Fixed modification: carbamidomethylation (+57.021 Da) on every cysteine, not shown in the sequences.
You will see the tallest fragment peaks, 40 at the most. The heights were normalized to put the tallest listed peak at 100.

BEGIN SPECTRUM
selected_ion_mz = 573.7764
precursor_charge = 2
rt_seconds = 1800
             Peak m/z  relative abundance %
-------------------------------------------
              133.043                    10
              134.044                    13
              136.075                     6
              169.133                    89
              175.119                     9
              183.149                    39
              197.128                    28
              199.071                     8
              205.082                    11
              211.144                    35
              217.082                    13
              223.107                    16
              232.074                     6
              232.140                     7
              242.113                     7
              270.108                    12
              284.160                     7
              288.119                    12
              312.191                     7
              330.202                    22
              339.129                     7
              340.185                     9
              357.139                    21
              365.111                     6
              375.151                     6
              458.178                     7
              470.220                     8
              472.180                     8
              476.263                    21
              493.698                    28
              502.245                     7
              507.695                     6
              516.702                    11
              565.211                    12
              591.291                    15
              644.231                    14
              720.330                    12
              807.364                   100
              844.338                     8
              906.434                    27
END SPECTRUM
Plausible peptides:
#1 [Acetyl]-TPVSEDMLGR, secure, 99%
Formula: C47H79N13O18S; Error: -0.4 ppm; Order not fixed by the main ion series: M7-L8
Labelled peaks: 175.119 y1; 232.140 y2; 476.263 y4; 591.291 y5; 720.330 y6; 807.364 y7; 906.434 y8; 502.245 y9 2+; 340.185 b3; 223.107 b2-H2O; 312.191 a3; 284.160 internal PVS

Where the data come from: Source species: Homo sapiens. Conditions of this sample: run type: fraction series; material: post-mortem brain tissue; clinical group: dementia; fraction: ERLIC fraction 11. Proteins were proteolysed with trypsin. Tandem mass spectra were obtained by HCD.